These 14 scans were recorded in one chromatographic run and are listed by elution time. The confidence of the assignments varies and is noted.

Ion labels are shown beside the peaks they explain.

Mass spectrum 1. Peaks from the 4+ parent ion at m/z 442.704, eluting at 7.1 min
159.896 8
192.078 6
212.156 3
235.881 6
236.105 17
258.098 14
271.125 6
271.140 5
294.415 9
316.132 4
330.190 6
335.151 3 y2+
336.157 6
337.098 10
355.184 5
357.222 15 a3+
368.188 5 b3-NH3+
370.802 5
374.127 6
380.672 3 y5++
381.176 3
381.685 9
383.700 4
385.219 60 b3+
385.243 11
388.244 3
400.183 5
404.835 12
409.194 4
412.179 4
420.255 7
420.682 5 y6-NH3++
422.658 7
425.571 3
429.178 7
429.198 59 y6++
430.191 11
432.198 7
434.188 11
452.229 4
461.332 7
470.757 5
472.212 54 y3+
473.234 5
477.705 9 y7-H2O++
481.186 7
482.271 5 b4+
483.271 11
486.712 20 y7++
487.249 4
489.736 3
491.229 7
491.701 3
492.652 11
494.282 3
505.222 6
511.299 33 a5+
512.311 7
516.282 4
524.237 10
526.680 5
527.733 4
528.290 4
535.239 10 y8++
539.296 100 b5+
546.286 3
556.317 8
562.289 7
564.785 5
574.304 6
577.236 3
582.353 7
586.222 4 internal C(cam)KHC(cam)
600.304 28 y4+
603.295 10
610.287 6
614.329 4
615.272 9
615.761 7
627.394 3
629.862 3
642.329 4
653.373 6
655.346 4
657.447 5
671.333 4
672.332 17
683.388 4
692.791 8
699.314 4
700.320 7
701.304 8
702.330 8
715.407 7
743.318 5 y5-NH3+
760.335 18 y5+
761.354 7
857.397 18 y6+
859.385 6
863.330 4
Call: RVEPGC(cam)PDPC(cam)KHC(cam)R (0.99)
Intensity explained: 47%
Residues the ladder does not order: R1-E3, C13-R14

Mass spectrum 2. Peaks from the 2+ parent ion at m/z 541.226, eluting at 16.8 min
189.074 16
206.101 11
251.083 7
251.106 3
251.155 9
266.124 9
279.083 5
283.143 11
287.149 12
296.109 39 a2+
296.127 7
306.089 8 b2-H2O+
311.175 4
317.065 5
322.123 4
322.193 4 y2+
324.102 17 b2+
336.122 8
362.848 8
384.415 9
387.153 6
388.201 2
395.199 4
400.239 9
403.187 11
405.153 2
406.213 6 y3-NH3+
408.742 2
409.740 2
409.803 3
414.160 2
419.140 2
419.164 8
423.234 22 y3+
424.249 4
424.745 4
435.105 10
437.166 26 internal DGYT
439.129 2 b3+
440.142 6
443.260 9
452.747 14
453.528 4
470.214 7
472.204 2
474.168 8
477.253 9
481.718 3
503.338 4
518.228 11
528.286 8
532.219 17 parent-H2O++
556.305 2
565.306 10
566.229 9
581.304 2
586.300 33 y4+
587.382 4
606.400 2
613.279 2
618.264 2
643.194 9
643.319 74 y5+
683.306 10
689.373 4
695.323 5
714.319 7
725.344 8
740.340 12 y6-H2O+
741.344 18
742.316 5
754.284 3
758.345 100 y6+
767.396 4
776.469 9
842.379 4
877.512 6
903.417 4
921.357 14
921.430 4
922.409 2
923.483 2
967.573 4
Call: C(cam)YDGYTFR (0.99)
Intensity explained: 45%
Residues the ladder does not order: C1-Y2, F7-R8

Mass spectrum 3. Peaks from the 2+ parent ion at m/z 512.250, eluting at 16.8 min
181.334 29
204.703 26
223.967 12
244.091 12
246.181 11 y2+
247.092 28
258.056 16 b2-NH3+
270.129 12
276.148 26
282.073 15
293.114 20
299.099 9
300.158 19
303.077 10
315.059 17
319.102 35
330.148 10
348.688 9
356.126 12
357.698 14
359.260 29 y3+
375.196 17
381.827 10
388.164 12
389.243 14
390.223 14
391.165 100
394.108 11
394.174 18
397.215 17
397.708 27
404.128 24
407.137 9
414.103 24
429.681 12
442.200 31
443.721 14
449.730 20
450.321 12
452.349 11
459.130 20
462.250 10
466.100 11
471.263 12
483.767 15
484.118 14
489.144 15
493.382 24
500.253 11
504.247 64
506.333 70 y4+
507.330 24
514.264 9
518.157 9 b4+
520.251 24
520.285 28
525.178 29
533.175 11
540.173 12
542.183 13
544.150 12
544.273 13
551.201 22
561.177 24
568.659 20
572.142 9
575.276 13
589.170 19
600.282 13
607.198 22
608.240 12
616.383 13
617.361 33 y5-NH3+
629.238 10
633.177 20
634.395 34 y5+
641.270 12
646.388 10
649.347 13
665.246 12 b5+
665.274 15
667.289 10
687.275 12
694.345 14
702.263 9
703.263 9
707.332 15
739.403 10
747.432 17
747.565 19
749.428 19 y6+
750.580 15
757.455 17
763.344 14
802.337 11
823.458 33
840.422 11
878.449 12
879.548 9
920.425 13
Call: NC(cam)DQFLVK (0.90)
Intensity explained: 13%
Residues the ladder does not order: N1-C2, V7-K8

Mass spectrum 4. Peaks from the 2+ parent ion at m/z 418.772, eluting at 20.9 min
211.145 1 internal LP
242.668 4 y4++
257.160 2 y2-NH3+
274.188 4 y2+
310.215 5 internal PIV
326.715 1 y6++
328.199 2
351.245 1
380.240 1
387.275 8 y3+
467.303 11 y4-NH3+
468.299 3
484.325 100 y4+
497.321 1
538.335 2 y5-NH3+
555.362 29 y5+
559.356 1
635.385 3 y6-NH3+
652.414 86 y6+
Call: ALPAPIVR (0.99)
Intensity explained: 97%
Residues the ladder does not order: A1-L2, V7-R8

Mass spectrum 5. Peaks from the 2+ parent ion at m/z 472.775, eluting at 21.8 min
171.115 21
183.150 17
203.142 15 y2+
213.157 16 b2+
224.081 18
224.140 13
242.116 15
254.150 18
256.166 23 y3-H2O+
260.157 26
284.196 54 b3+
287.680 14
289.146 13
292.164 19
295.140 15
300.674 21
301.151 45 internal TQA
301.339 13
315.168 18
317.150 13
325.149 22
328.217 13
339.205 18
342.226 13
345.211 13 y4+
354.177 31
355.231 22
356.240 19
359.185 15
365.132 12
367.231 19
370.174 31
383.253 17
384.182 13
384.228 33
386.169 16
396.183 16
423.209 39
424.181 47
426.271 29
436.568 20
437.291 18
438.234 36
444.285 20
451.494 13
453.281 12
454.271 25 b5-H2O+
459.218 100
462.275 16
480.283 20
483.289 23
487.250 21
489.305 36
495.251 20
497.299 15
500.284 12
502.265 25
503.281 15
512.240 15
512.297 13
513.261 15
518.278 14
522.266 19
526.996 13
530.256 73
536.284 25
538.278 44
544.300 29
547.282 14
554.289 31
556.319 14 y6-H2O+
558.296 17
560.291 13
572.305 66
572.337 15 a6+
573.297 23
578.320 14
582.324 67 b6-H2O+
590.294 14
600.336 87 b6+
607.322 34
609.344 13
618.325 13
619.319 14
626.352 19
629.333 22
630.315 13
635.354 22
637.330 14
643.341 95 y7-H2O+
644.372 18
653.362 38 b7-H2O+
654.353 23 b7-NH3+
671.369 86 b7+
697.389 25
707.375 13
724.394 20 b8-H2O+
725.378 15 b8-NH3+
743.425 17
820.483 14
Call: LVASTQAALA (0.95)
Intensity explained: 26%
Residues the ladder does not order: L1-V2, S4-Q6, L9-A10

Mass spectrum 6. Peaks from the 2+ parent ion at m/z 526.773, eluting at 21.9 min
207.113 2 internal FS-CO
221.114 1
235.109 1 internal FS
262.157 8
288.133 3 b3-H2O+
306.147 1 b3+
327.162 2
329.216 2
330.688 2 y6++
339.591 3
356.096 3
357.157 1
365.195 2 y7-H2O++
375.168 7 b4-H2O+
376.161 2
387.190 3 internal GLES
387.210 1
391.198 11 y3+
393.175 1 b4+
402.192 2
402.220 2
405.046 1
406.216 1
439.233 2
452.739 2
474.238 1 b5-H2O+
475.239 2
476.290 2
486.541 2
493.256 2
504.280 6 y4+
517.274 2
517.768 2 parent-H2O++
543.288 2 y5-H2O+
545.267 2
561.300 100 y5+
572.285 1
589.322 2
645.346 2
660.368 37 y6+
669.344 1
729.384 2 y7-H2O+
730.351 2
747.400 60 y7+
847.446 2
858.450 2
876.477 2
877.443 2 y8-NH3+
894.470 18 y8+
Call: SAFSVGLESR (0.99)
Intensity explained: 82%
Protein match: Adiponectin, C1Q and collagen domain containing (ADIPOQ, A0AC11E8S9)
Residues the ladder does not order: S1-A2, E8-R10

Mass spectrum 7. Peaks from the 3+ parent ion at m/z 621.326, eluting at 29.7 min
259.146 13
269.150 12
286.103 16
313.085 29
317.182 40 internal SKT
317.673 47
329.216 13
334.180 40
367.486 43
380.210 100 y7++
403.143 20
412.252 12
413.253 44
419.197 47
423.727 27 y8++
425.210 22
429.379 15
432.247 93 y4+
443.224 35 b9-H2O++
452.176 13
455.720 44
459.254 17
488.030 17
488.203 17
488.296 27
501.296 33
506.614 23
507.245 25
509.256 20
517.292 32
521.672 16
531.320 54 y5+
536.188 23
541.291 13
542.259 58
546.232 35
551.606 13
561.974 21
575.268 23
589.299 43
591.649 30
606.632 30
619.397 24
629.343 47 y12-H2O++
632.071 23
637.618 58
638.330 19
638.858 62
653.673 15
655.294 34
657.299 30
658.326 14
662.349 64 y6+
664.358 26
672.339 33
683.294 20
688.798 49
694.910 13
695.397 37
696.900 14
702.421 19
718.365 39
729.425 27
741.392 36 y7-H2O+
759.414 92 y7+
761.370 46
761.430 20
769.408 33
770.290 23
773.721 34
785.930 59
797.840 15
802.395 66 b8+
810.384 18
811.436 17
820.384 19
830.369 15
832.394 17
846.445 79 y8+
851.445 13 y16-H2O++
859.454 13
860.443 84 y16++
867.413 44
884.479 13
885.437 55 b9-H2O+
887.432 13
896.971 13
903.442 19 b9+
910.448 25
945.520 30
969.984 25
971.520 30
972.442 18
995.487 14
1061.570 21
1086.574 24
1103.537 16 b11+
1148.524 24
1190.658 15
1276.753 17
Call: AASDELSKTISPMVVDAK (0.90)
Intensity explained: 30%
Residues the ladder does not order: S3-K8, V15-K18

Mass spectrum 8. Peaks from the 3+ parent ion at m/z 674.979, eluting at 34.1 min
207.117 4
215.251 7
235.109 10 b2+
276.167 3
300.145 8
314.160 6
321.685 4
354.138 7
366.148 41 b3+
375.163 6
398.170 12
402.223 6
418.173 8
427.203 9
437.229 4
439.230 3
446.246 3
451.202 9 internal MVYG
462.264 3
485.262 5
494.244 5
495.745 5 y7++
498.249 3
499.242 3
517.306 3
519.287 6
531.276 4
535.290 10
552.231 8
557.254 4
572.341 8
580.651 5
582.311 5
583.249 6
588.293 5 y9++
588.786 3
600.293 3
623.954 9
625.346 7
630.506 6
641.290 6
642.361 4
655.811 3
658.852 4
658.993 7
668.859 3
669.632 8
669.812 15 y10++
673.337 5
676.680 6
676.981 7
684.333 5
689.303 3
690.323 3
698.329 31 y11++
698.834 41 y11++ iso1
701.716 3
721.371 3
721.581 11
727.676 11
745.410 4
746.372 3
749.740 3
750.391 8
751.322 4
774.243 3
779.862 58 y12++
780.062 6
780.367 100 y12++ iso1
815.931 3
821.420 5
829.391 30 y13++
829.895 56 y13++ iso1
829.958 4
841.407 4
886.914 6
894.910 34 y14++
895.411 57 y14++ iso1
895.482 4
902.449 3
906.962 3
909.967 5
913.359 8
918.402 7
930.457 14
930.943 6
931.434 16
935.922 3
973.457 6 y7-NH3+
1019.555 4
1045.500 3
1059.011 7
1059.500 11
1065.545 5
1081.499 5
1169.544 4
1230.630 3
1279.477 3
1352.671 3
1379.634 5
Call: YAMVYGYNAAYDRYFR (0.90)
Intensity explained: 52%
Protein match: Matrix Gla protein (JEQ12_014911, A0A6P3EB73)
Residues the ladder does not order: Y1-A2, N8-A9, A10-R16

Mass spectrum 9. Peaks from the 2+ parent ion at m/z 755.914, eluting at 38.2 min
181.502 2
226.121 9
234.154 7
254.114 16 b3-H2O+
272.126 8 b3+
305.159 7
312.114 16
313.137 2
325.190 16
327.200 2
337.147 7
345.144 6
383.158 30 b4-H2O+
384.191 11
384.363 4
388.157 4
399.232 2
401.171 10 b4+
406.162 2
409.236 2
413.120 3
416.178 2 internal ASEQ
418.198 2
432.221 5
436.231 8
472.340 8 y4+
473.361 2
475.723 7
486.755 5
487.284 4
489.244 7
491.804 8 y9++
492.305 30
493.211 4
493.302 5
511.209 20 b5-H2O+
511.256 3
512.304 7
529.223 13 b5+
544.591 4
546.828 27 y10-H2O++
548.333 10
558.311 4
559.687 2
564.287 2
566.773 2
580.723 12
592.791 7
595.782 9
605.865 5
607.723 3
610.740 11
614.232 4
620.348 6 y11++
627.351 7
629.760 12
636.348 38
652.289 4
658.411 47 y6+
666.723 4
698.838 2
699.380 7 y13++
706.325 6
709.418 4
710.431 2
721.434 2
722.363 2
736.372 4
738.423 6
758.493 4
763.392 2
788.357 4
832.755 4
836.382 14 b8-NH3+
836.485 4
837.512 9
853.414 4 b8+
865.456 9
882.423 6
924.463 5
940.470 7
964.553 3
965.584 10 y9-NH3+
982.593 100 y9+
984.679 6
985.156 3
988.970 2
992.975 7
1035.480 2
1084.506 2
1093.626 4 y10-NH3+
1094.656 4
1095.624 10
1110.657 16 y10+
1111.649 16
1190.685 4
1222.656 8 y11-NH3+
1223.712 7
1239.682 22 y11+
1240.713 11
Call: (ac)-AASEQPQVGELLVK (0.90)
Intensity explained: 43%
Protein match: Galactokinase (JEQ12_002450, A0A6P3YP77)
Residues the ladder does not order: A2-S3, P6-V8, G9-E10, L11-K14

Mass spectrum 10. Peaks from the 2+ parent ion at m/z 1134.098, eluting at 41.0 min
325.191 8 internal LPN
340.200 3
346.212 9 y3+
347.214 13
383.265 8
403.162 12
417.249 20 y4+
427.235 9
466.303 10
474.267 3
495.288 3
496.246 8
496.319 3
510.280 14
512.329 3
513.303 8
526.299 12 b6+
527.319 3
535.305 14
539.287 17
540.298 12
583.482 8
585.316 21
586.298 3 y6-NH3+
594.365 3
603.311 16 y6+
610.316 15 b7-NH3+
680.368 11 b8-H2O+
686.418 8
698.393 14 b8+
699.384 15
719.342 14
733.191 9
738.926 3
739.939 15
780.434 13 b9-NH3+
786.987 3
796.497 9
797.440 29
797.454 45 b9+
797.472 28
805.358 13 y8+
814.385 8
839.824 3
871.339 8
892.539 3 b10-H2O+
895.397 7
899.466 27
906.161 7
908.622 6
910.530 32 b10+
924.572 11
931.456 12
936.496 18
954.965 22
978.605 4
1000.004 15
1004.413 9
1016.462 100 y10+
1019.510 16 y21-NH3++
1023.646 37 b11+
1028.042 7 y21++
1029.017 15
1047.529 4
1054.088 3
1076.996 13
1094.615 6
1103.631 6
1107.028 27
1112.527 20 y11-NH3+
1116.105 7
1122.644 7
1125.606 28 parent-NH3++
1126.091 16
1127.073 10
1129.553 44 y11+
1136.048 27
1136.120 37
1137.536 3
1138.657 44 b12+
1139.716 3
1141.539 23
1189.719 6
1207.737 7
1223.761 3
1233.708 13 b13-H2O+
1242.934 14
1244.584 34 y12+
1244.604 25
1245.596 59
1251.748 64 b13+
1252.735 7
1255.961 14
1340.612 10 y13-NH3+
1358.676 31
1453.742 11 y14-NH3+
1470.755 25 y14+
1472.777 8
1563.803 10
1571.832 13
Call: LVGQGATAVLLDLPNSDGEAQAK (0.99)
Intensity explained: 43%
Residues the ladder does not order: L1-V2, G3-A6, T7-A8, P14-N15, S16-D17, G18-E19, Q21-K23

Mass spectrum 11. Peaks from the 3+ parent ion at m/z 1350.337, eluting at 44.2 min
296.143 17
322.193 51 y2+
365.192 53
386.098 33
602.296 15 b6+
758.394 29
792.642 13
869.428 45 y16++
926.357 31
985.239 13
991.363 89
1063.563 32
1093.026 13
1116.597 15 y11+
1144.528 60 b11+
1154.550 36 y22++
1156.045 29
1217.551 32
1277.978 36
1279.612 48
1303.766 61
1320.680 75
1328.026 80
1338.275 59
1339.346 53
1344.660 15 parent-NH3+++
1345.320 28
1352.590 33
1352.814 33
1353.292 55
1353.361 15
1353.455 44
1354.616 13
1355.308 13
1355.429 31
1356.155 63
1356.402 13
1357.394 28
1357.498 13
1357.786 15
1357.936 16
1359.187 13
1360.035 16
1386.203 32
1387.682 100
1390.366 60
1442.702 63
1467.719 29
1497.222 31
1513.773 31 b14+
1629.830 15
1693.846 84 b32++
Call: YGGQPVPNFPSKLQVEPAVDTSGIQC(cam)YGPGIEGQGVFR (0.60)

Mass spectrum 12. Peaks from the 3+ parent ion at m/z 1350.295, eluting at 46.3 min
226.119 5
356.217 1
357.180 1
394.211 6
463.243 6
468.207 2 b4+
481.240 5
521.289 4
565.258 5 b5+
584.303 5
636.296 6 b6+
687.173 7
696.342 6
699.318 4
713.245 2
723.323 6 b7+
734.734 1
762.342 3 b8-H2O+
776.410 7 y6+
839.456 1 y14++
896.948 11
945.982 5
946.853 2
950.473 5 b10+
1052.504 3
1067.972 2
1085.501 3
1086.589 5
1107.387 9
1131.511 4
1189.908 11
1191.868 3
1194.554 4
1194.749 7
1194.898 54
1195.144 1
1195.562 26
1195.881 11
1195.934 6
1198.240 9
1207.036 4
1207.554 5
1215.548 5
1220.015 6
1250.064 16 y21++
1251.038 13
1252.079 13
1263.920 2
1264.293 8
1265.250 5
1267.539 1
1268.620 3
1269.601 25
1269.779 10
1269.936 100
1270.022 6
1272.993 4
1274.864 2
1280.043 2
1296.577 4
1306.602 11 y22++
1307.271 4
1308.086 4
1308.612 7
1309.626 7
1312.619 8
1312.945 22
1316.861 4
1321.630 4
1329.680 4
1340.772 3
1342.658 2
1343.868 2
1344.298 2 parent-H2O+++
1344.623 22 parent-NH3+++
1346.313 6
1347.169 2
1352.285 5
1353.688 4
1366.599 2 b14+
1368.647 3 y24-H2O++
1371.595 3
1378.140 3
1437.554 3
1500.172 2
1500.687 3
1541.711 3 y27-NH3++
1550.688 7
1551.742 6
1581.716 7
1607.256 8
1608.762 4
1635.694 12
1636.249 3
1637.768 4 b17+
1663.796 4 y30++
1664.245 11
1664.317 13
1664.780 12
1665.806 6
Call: (ac)-AEPQPASGGLTDEAALSC(cam)C(cam)SDPDPSTKDFLLQQTMLR (0.90)
Intensity explained: 14%
Residues the ladder does not order: A1-Q4, G8-L10, T11-A14, C18-D23, P24-L31, Q32-R37

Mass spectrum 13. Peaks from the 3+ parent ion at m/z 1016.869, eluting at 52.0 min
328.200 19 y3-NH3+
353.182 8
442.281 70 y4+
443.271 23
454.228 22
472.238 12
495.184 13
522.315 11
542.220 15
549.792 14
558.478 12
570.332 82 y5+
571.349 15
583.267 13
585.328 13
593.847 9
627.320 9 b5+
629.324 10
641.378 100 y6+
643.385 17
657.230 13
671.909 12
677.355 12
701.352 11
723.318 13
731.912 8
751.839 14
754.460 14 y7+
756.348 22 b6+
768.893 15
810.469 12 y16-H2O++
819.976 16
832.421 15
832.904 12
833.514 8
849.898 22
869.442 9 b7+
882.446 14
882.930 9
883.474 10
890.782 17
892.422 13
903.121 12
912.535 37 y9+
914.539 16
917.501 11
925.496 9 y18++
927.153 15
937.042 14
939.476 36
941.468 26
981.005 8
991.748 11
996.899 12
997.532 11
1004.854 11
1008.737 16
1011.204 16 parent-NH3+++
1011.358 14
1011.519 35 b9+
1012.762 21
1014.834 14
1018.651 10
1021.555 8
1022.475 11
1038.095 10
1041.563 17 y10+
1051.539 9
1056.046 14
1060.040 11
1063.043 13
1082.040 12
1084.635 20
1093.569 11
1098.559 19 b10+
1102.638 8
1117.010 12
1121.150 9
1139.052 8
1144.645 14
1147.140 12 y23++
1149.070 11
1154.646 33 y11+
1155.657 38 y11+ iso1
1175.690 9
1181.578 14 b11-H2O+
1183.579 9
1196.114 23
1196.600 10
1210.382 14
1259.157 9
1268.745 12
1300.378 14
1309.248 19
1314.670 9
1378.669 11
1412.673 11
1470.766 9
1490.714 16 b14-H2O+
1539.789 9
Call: TPLWEELAASTPDPTATILEGTLAQPLGR (0.90)
Intensity explained: 36%
Residues the ladder does not order: T1-E5, P12-I18, G21-T22, P26-R29

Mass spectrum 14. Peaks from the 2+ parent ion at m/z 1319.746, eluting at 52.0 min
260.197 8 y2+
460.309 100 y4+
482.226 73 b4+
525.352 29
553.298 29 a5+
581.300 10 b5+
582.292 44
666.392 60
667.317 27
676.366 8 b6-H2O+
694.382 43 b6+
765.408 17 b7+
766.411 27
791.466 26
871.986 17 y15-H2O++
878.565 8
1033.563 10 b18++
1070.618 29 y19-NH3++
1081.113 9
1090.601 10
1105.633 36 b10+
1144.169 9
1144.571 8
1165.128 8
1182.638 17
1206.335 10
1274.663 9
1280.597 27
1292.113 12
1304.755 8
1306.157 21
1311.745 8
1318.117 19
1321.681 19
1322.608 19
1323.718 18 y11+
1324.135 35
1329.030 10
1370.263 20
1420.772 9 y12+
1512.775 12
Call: (pyro)-QLEQVIAINLLPSRDTQYLSLIK (0.90)
Intensity explained: 44%
Residues the ladder does not order: Q1-Q4, I8-L10, S13-Y18, S20-L21, I22-K23

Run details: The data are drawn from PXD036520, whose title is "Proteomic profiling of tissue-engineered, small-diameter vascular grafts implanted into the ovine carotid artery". Source species: Ovis aries. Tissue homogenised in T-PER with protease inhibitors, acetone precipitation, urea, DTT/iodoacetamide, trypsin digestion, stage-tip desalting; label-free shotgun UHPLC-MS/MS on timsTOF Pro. Proteins were subjected to digestion with trypsin. The mass spectrometer used for acquisition was timsTOF Pro.